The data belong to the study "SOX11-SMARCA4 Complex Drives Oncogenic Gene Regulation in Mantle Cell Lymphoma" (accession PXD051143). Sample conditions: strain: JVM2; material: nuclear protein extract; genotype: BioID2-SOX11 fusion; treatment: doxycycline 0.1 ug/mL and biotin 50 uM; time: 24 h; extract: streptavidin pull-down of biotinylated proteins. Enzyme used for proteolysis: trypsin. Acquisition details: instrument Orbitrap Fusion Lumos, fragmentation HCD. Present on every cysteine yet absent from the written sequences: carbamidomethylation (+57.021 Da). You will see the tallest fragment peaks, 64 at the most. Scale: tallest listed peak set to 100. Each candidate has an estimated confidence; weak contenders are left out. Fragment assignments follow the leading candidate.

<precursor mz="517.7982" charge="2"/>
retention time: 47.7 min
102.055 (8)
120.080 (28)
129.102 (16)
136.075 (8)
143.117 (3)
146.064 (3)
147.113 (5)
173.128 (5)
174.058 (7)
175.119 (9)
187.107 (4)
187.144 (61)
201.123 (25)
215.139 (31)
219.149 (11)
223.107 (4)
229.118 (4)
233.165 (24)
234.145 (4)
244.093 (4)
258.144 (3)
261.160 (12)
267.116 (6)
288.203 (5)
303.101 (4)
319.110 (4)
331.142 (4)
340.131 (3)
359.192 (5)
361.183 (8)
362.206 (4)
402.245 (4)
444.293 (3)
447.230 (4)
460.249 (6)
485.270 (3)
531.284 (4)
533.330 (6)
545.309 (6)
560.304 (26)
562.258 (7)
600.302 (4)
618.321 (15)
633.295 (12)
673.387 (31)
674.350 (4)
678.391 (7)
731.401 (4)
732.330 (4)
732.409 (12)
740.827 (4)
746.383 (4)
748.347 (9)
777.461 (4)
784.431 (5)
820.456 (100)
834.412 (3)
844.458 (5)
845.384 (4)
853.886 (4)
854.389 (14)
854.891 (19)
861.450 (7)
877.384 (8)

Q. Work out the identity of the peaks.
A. 147.113 y1, 560.304 y5, 673.387 y6, 820.456 y7, 215.139 b2, 362.206 b3, 129.102 y1-H2O, 258.144 y2-H2O, 485.270 y4-H2O, 187.144 a2, 233.165 int. LF-CO, 261.160 int. LF, 102.055 Imm-E, 120.080 Imm-F

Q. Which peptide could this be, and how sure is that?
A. TLFIGNLEK [near certain, 99%]
Probably co-isolated: DISSSLNSLADSNAR, charge 3, m/z 517.25; its peaks: 175.119 y1, 229.118 b2, 447.230 y4, 562.258 y5, 633.295 y6, 746.383 y7